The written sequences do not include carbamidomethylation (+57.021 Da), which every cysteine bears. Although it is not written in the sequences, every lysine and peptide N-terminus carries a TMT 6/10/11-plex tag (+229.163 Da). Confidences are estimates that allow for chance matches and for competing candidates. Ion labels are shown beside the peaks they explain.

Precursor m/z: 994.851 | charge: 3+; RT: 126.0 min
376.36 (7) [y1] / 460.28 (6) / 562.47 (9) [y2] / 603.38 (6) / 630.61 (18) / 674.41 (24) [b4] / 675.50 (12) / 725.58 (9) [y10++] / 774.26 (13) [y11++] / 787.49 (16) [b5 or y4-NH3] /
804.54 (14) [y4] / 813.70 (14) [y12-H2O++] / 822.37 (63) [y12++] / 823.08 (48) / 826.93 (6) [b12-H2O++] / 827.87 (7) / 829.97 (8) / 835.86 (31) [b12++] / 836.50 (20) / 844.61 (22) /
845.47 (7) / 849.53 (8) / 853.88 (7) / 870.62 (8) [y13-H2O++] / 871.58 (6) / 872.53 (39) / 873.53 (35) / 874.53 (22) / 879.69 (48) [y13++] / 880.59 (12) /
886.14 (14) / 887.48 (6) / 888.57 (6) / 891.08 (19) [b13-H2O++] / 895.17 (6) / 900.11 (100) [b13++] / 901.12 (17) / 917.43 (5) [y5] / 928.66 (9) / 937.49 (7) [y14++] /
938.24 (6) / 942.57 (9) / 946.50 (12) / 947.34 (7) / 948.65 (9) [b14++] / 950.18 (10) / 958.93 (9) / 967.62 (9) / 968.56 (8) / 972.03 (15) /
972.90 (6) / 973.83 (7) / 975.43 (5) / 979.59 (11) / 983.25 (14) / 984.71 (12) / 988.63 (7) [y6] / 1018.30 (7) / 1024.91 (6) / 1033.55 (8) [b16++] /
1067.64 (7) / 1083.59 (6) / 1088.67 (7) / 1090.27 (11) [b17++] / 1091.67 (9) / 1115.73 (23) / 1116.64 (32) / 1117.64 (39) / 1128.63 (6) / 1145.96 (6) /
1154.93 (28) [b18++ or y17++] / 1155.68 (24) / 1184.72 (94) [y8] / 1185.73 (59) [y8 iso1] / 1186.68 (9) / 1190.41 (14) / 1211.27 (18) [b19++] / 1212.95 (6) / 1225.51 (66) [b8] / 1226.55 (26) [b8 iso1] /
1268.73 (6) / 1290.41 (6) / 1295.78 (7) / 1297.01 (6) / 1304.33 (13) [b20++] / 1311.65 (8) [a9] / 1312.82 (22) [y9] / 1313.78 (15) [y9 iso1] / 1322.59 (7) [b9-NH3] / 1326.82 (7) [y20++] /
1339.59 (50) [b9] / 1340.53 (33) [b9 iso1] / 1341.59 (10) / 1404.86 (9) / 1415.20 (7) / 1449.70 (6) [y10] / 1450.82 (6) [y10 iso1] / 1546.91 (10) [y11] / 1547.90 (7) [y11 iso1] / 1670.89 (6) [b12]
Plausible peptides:
#1 TVEDIYCDNPPHQPVAIELWK (confidence 0.99)
Modified residues: only the fixed ones
Chemical formula: C130[13C]8H210N30[15N]2O39S
Monoisotopic mass: 2981.5363 Da
Explained intensity: 55%
Neutral mass: 2981.531 Da

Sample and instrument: Organism: Homo sapiens. Digest: trypsin. Acquisition: CID on Orbitrap Fusion Lumos. Low-resolution MS/MS; allow 0.5 m/z on fragment masses.